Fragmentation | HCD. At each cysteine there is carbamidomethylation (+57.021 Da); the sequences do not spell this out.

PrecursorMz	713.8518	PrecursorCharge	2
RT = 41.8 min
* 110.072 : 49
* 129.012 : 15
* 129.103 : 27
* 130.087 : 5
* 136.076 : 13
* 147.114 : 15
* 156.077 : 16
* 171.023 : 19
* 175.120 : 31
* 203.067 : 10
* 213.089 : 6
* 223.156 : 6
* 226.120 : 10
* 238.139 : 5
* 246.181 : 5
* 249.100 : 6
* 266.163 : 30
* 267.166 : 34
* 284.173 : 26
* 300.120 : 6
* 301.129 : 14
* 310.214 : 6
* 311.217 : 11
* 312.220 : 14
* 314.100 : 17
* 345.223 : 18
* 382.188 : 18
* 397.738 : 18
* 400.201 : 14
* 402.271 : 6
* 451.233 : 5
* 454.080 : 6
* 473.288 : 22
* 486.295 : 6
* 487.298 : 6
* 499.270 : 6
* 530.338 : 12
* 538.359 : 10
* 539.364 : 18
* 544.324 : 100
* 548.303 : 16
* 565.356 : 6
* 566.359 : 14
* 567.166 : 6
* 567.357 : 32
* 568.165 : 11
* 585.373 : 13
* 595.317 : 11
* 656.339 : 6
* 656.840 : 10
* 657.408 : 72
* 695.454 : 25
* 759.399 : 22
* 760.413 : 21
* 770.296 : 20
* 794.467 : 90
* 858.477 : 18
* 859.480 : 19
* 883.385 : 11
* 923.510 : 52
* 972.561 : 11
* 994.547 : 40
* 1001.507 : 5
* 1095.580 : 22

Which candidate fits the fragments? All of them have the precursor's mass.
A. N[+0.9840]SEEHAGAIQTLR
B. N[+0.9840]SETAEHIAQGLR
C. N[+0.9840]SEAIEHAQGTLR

B fits best. Ion types: b and y; matched: 5 for A, 14 for B and 5 for C.

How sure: confident
Annotated peaks: imm H at 110.072; y1 at 175.120; b2 at 203.067; b3-H2O at 314.100; y3 at 345.223; y7(2+) at 397.738; internal AEHI at 451.233; y4 at 473.288; y5 at 544.324; y10(2+) at 548.303; y12(2+) at 656.339; y6 at 657.408; b7 at 770.296; y7 at 794.467; b8 at 883.385; y8 at 923.510; y9 at 994.547